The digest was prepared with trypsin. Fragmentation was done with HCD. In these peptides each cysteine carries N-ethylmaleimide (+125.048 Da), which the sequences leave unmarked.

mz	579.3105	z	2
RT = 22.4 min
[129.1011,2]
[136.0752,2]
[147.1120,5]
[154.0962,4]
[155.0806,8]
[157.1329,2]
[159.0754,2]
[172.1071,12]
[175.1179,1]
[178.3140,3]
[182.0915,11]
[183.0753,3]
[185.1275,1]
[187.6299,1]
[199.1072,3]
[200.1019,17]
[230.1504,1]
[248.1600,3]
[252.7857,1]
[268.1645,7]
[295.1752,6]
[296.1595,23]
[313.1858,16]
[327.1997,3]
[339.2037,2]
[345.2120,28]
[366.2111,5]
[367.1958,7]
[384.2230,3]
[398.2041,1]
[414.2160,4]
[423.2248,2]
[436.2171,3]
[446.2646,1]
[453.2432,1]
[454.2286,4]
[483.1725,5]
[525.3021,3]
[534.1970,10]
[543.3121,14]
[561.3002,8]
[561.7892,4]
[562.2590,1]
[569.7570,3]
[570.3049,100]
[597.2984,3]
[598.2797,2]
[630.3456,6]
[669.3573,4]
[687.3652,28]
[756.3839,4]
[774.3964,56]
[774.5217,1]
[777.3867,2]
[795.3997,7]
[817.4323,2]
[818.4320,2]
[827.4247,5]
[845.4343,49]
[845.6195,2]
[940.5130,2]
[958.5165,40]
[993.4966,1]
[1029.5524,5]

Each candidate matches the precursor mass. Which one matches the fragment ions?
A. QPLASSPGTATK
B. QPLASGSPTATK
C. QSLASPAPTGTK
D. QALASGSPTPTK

Option D: QALASGSPTPTK.

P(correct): 0.99
What each peak is:
| m/z | ion |
|---|---|
| 129.1011 | y(1)-H2O |
| 147.1120 | y(1) |
| 157.1329 | internal AL-CO |
| 159.0754 | internal AS |
| 172.1071 | a(2) |
| 182.0915 | b(2)-H2O |
| 183.0753 | b(2)-NH3 |
| 185.1275 | internal AL |
| 199.1072 | internal PT |
| 200.1019 | b(2) |
| 230.1504 | y(2)-H2O |
| 248.1600 | y(2) |
| 295.1752 | b(3)-H2O |
| 296.1595 | b(3)-NH3 |
| 313.1858 | b(3) |
| 327.1997 | y(3)-H2O |
| 345.2120 | y(3) |
| 366.2111 | b(4)-H2O |
| 367.1958 | b(4)-NH3 |
| 384.2230 | b(4) |
| 414.2160 | y(9)-H2O 2+ |
| 423.2248 | y(9) 2+ |
| 446.2646 | y(4) |
| 453.2432 | b(5)-H2O |
| 454.2286 | b(5)-NH3 |
| 525.3021 | y(5)-H2O |
| 543.3121 | y(5) |
| 570.3049 | parent-H2O 2+ |
| 597.2984 | b(7)-H2O |
| 598.2797 | b(7)-NH3 |
| 630.3456 | y(6) |
| 669.3573 | y(7)-H2O |
| 687.3652 | y(7) |
| 756.3839 | y(8)-H2O |
| 774.3964 | y(8) |
| 795.3997 | b(9)-H2O |
| 827.4247 | y(9)-H2O |
| 845.4343 | y(9) |
| 940.5130 | y(10)-H2O |
| 958.5165 | y(10) |
| 993.4966 | b(11)-H2O |
| 1029.5524 | y(11) |